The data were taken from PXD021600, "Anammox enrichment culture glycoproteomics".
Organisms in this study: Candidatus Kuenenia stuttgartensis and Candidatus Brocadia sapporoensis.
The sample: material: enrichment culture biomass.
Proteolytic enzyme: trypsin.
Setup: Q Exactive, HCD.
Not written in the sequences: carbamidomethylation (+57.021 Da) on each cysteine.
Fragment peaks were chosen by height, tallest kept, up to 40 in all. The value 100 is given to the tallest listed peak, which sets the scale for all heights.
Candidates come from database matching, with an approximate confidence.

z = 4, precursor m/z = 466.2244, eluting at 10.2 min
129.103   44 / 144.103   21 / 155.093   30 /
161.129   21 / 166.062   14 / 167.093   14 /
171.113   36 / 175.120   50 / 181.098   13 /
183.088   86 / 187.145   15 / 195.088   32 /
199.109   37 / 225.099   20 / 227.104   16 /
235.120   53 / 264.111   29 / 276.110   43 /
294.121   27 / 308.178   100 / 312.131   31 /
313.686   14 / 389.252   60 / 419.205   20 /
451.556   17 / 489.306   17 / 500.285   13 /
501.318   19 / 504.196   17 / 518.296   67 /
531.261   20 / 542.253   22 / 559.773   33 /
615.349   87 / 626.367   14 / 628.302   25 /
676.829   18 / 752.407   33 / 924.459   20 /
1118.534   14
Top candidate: SSHPTPHGHGDHPETIR - 99%
Elemental formula: C78H116N28O26
Theoretical neutral mass: 1860.8616 Da
Error: +3.7 ppm
Order not fixed by the main ion series: S1-H3, P4-T5, G10-D11, T15-I16
Labelled peaks: 175.12 y1, 389.25 y3, 518.30 y4, 615.35 y5, 308.18 y5^2, 752.41 y6, 924.46 y8, 531.26 y9^2, 1118.53 y10, 559.77 y10^2, 628.30 y11^2, 419.21 y11^3, 676.83 y12^2, 451.56 y12^3, 312.13 b3, 500.29 y4-18, 294.12 b3-18, 167.09 int(HG-28), 171.11 int(PT-28), 181.10 int(PT-18), 195.09 int(HG), 199.11 int(PT), 225.10 int(SH), 227.10 int(PE), 235.12 int(HP)